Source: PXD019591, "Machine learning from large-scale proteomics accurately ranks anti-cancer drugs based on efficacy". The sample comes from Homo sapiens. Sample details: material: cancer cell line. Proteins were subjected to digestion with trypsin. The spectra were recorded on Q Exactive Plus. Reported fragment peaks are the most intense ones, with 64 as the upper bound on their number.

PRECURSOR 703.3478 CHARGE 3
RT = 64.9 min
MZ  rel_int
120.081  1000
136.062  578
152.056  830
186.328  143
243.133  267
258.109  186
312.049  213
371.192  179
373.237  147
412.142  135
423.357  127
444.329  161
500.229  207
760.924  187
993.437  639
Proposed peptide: LEQEILEFINDNNNQFK
Confidence: high, 90%
Chemical formula: C93H142N24O32; Calculated mass: 2107.0222 Da; Source protein: R3H domain-containing protein 2 (R3HDM2, Q9Y2K5); Location: 175-191; Species: Homo sapiens; Order taken from the database: L1-E2, I5-I9, N10-K17
Peaks accounted for: 993.437: y8, 243.133: b2, 371.192: b3, 500.229: b4, 258.109: int. EQ, 120.081: Imm-F